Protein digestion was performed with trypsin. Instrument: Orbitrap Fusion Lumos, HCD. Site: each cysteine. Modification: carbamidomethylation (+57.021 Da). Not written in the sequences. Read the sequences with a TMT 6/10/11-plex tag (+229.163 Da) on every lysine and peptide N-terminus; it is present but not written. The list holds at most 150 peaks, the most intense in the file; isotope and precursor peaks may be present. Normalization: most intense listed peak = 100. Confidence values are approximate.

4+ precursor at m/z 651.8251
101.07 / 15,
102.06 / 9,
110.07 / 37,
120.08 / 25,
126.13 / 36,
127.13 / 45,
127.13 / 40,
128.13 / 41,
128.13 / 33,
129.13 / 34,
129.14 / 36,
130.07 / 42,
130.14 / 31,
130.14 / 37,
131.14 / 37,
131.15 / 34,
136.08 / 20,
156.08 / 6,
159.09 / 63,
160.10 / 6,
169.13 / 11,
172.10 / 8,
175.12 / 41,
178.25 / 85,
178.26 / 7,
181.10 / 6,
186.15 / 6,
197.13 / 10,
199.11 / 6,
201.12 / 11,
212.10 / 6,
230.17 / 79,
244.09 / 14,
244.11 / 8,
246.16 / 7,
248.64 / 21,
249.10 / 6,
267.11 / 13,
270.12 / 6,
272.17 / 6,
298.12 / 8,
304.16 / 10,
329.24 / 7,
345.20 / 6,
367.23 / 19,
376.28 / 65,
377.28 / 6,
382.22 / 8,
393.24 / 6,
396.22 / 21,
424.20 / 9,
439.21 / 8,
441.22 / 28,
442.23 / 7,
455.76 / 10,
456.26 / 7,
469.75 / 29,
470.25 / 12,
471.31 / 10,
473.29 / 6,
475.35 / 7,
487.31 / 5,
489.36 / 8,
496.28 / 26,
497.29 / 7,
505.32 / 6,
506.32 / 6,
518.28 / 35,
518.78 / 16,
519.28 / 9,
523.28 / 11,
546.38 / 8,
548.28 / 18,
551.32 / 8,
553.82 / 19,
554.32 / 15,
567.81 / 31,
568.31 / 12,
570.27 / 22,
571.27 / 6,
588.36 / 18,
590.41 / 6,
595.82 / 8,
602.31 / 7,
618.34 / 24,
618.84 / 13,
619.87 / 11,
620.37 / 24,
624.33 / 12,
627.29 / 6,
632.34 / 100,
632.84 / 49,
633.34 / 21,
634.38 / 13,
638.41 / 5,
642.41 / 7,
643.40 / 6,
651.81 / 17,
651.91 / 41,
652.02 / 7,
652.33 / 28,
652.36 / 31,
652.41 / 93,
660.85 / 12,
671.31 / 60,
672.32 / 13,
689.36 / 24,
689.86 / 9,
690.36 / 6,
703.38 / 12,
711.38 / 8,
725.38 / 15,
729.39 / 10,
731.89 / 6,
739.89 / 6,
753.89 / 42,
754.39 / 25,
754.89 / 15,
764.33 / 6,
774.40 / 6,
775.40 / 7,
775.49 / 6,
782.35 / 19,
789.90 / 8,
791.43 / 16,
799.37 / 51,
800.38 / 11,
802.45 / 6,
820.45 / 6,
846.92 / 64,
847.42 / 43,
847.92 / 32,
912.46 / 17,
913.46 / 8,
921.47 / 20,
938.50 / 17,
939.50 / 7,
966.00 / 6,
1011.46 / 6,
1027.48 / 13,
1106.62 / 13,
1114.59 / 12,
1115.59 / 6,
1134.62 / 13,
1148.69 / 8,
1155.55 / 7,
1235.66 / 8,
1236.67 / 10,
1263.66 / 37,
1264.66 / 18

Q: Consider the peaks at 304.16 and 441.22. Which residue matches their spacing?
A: The separation is 137.06, consistent with histidine (H) at residue mass 137.06.

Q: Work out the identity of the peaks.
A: 175.12 y1 +R, 304.16 y2 +E, 441.22 y3 +H, 570.27 y4 +E, 671.31 y5 +T, 799.37 y6 +Q, 912.46 y7 +L, 1027.48 y8 +D, 1155.55 y10 +GA, 791.43 b4, 396.22 b4²⁺, 938.50 b5 +F, 469.75 b5²⁺, 518.28 b6²⁺ +P, 1134.62 b7 +V, 567.81 b7²⁺, 1263.66 b8 +E, 632.34 b8²⁺, 725.38 b9²⁺ +W, 753.89 b10²⁺ +G, 846.92 b12²⁺ +AD, 424.20 y3-NH3, 782.35 y6-NH3, 774.40 b4-NH3, 921.47 b5-NH3, 1106.62 a7, 169.13 int PV-CO, 197.13 int PV, 244.09 int GAD, 244.11 int WG, 249.10 int EH-H2O, 267.11 int EH, 101.07 imm. Q, 102.06 imm. E, 110.07 imm. H, 120.08 imm. F, 159.09 imm. W, 230.17 tag ion, 126.13 reporter ion, 127.13 reporter ion, 127.13 reporter ion, 128.13 reporter ion, 128.13 reporter ion, 129.13 reporter ion, 129.14 reporter ion, 130.14 reporter ion, 130.14 reporter ion, 131.14 reporter ion, 131.15 reporter ion, 160.10 imm. W isotope, 442.23 y3 isotope, 470.25 b5²⁺ isotope, 518.78 b6²⁺ isotope, 519.28 b6²⁺ 2nd isotope, 568.31 b7²⁺ isotope, 571.27 y4 isotope, 632.84 b8²⁺ isotope, 633.34 b8²⁺ 2nd isotope, 672.32 y5 isotope, 754.39 b10²⁺ isotope, 754.89 b10²⁺ 2nd isotope, 800.38 y6 isotope, 847.42 b12²⁺ isotope, 847.92 b12²⁺ 2nd isotope, 913.46 y7 isotope, 939.50 b5 isotope, 1264.66 b8 isotope

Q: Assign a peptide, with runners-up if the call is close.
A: ERFEFPVEWGADLQTEHER (0.98)

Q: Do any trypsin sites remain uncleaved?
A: After R2; 1 in total.

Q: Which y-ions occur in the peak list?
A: y1, y2, y3, y4, y5, y6, y7, y8 and y10.

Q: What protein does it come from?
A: Asparagine--tRNA ligase (asnS, Q24MK1), residues 322 to 340.